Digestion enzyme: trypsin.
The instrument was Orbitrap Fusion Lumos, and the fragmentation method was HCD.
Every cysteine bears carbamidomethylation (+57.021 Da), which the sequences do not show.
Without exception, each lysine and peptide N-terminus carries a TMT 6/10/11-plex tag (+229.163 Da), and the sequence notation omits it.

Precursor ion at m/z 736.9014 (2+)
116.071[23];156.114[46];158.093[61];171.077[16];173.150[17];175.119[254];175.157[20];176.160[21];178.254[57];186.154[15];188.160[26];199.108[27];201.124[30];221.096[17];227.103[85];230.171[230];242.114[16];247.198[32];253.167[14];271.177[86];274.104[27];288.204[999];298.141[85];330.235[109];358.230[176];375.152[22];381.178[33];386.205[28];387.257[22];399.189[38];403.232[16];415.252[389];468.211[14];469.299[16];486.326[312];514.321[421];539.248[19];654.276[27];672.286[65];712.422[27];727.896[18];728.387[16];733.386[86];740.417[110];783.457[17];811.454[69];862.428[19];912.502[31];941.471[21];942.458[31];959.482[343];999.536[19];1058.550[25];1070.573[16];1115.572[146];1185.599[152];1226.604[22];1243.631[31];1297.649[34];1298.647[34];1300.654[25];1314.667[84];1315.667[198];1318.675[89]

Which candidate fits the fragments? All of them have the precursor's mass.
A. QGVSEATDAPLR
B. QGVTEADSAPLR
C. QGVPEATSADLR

It's C: QGVPEATSADLR.

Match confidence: confident
Identified fragments:
- 158.09: y1-17
- 175.12: y1
- 199.11: int PE-28
- 227.10: int PE
- 230.17: cleaved tag
- 271.18: y2-17
- 274.10: int SAD
- 288.20: y2
- 298.14: int PEA
- 330.24: a1
- 358.23: b1
- 375.15: int TSAD
- 386.21: y3-17
- 387.26: a2
- 399.19: int PEAT
- 403.23: y3
- 415.25: b2
- 486.33: a3
- 514.32: b3
- 712.42: a5
- 727.90: precursor-18^2
- 728.39: precursor-17^2
- 733.39: y7
- 740.42: b5
- 783.46: a6
- 811.45: b6
- 862.43: y8
- 912.50: b7
- 941.47: y9-18
- 942.46: y9-17
- 959.48: y9
- 999.54: b8
- 1058.55: y10
- 1070.57: b9
- 1115.57: y11
- 1185.60: b10